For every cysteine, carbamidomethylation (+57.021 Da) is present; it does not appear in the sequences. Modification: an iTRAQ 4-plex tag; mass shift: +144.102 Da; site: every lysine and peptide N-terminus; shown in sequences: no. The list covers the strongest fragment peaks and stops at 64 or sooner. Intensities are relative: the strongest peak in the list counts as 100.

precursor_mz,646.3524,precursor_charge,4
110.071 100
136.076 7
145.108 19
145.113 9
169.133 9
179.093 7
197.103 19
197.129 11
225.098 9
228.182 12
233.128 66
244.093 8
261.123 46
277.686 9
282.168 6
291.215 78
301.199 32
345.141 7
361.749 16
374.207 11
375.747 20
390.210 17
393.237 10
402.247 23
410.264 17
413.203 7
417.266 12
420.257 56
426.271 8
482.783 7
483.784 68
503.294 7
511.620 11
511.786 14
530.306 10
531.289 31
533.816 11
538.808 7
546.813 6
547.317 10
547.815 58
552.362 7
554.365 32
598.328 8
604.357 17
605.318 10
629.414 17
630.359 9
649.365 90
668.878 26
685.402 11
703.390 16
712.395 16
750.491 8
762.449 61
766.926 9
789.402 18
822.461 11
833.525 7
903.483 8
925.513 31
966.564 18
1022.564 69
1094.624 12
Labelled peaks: 291.215 [y1], 420.257 [y2], 649.365 [y4], 762.449 [y5], 925.513 [y6], 1022.564 [y7], 511.786 [y7(2+)], 282.168 [b1], 554.365 [b2], 277.686 [b2(2+)], 750.491 [b4], 375.747 [b4(2+)], 426.271 [b5(2+)], 966.564 [b6], 483.784 [b6(2+)], 1094.624 [b7], 547.815 [b7(2+)], 604.357 [b8(2+)], 668.878 [b9(2+)], 712.395 [b10(2+)], 402.247 [y2-H2O], 530.306 [y3-H2O], 531.289 [y3-NH3], 833.525 [b5-H2O], 417.266 [b5-H2O(2+)], 538.808 [b7-H2O(2+)], 703.390 [b10-H2O(2+)], 169.133 [int. PV-CO], 197.103 [int. SH-CO], 197.129 [int. PV], 225.098 [int. SH], 233.128 [int. PY-CO], 244.093 [int. N(deam)Q], 261.123 [int. PY], 345.141 [int. TN(deam)Q], 374.207 [int. PYL], 413.203 [int. PVTN(deam)], 110.071 [Imm-H], 136.076 [Imm-Y], 145.108 [intact tag]
Putative peptide: HKPVTN(deam)QIESHPYLTQEK - 99%
Molecular formula: C107[13C]9H184N29[15N]3O34
Explained intensity: 80%
Stretches of unproven order: P3-V4, T15-Q16

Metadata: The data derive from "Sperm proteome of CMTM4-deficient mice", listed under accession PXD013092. Organism of origin: Mus musculus. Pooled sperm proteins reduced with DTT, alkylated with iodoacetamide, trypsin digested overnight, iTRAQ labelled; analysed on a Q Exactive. Experimental condition: material: sperm; itraq mix: Cmtm4 knockout and wild type. The peptides come from proteins digested with trypsin. Data were collected on Q Exactive.